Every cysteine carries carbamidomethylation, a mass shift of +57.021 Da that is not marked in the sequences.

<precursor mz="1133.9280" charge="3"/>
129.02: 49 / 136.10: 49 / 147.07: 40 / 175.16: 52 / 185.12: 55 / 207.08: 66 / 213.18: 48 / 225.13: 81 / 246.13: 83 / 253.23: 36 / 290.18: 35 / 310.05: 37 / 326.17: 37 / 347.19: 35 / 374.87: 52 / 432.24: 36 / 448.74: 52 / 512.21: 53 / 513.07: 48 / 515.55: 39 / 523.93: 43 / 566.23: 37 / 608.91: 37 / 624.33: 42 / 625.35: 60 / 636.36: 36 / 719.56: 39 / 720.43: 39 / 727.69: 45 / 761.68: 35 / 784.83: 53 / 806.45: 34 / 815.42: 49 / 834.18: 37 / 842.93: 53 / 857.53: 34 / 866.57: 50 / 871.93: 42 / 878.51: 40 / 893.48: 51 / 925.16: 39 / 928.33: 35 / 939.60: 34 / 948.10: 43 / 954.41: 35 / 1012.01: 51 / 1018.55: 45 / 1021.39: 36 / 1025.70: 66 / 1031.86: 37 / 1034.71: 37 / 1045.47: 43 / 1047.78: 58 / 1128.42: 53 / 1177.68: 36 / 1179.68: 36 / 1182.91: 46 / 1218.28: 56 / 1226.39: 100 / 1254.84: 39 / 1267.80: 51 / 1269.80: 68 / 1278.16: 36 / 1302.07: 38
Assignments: 147.07 (y1) | 512.21 (y4) | 625.35 (y5) | 866.57 (y7) | 1012.01 (y17²⁺) | 1177.68 (y20²⁺) | 1226.39 (y21²⁺) | 1269.80 (y22²⁺) | 1025.70 (y28³⁺) | 225.13 (b2) | 326.17 (b3) | 290.18 (b6²⁺) | 636.36 (b7) | 523.93 (b11²⁺) | 815.42 (b16²⁺) | 871.93 (b17²⁺) | 1267.80 (b24²⁺) | 136.10 (Imm-Y)
Interpretation: HSTPGVGLISPPPHHDIYSIEDLAQLIHDLK 0.98
Modified residues: none
Elemental formula: C154H239N41O46
Monoisotopic mass: 3398.7623 Da
Precursor error: -0.0 ppm
Bond coverage: 14 of 30
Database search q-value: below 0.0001
Observed mass: 3398.762 Da

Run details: Sample source (organism): Mycolicibacterium smegmatis. Experimental condition: material: whole cells; medium: Middlebrook 7H9; time: mid-exponential phase (OD600 0.8); genotype: nagA deletion mutant. Proteolytic enzyme: trypsin. The instrument used was Orbitrap Fusion. Fragment masses are of low resolution, good to about 0.5 m/z.